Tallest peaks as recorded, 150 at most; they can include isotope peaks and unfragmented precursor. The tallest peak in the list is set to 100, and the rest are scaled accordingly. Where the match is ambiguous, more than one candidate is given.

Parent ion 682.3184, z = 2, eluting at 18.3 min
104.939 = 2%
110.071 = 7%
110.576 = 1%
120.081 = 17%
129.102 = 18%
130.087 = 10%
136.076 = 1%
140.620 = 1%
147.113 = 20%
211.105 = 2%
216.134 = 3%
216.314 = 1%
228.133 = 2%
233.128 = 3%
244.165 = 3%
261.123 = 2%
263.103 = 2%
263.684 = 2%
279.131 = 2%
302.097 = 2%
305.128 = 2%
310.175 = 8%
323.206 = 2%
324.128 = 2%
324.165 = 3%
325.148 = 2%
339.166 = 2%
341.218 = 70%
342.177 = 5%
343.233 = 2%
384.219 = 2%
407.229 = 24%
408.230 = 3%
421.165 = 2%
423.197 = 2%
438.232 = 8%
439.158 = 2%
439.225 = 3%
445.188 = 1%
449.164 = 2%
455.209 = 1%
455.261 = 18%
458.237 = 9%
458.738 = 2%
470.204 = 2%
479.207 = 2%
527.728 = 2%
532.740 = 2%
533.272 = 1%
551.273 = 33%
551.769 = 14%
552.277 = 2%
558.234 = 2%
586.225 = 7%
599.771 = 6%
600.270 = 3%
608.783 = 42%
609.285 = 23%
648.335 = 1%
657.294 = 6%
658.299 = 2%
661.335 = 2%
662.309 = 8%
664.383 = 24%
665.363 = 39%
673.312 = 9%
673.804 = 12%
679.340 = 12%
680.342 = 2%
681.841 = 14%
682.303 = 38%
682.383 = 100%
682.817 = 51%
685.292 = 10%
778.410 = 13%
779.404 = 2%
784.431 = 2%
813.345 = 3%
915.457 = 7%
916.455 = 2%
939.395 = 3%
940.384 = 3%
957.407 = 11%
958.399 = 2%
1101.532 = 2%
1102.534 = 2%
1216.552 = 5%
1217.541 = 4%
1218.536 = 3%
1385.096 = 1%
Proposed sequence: FN[Deamidated]GEHVQGSPYK - 0.99
Calculated monoisotopic mass: 1362.6204 Da; Intensity explained: 46%; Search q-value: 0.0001; Protein: Filamin (PSYICH_LOCUS4462, A0A9P0GBA2); Position in protein: 117-128; Protein's organism: Psylliodes chrysocephalus; Order not fixed by the main ion series: G3-E4, G8-S9
Explained peaks: 147.113 -> y1+; 310.175 -> y2+; 407.229 -> y3+; 551.273 -> y5+; 679.340 -> y6+; 778.410 -> y7+; 915.457 -> y8+; 458.237 -> y8++; 1101.532 -> y10+; 1216.552 -> y11+; 608.783 -> y11++; 263.103 -> b2+; 449.164 -> b4+; 586.225 -> b5+; 685.292 -> b6+; 813.345 -> b7+; 957.407 -> b9+; 479.207 -> b9++; 527.728 -> b10++; 129.102 -> y1-H2O+; 130.087 -> y1-NH3+; 533.272 -> y5-H2O+; 661.335 -> y6-H2O+; 662.309 -> y6-NH3+; 599.771 -> y11-H2O++; 939.395 -> b9-H2O+; 940.384 -> b9-NH3+; 470.204 -> b9-H2O++; 558.234 -> a5+; 657.294 -> a6+; 673.312 -> parent-H2O++; 673.804 -> parent-NH3++; 228.133 -> internal VQ; 233.128 -> internal PY-CO; 261.123 -> internal PY; 302.097 -> internal N[Deamidated]GE; 324.128 -> internal GEH; 423.197 -> internal GEHV; 439.158 -> internal N[Deamidated]GEH; 110.071 -> imm H; 120.081 -> imm F; 136.076 -> imm Y; 408.230 -> y3+ iso1; 458.738 -> y8++ iso1; 552.277 -> y5+ iso1; 600.270 -> y11-H2O++ iso1; 609.285 -> y11++ iso1; 658.299 -> a6+ iso1; 680.342 -> y6+ iso1; 916.455 -> y8+ iso1; 1102.534 -> y10+ iso1

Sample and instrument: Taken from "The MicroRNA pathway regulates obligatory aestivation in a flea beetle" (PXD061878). Sampled organism(s): Psylliodes chrysocephalus. Conditions of this sample: material: whole body, adult females (pool of 4). Cleavage enzyme: trypsin. The mass spectrometer used was Q Exactive, with HCD as the fragmentation method.